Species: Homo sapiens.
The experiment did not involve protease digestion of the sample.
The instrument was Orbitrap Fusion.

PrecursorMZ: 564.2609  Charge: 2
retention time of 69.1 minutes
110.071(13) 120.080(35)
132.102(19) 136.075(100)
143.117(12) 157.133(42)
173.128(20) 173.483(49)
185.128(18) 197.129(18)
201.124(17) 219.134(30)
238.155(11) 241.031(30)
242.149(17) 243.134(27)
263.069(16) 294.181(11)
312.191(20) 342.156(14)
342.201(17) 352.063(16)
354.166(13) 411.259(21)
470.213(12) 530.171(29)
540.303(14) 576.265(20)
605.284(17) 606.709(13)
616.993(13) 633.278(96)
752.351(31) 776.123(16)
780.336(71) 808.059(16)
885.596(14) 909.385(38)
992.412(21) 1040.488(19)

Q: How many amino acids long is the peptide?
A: 10 residues in total.

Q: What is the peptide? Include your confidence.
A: HGFAGYFETV (prob. 0.98)

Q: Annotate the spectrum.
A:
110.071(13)[Imm-H] 120.080(35)[Imm-F]
132.102(19)[unknown] 136.075(100)[Imm-Y]
143.117(12)[unknown] 157.133(42)[unknown]
173.128(20)[unknown] 173.483(49)[unknown]
185.128(18)[unknown] 197.129(18)[unknown]
201.124(17)[y2-H2O] 219.134(30)[y2]
238.155(11)[unknown] 241.031(30)[unknown]
242.149(17)[unknown] 243.134(27)[unknown]
263.069(16)[unknown] 294.181(11)[unknown]
312.191(20)[unknown] 342.156(14)[b3]
342.201(17)[unknown] 352.063(16)[unknown]
354.166(13)[unknown] 411.259(21)[unknown]
470.213(12)[b5] 530.171(29)[unknown]
540.303(14)[unknown] 576.265(20)[unknown]
605.284(17)[a6] 606.709(13)[unknown]
616.993(13)[unknown] 633.278(96)[b6]
752.351(31)[a7] 776.123(16)[unknown]
780.336(71)[b7] 808.059(16)[unknown]
885.596(14)[unknown] 909.385(38)[b8]
992.412(21)[b9-H2O] 1040.488(19)[unknown]

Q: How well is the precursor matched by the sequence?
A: Error -1.0 ppm vs. calculated m/z 564.2615.

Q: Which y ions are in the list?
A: y2.

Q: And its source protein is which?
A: Protein arginine N-methyltransferase 5 (PRMT5, O14744), residues 549 to 558.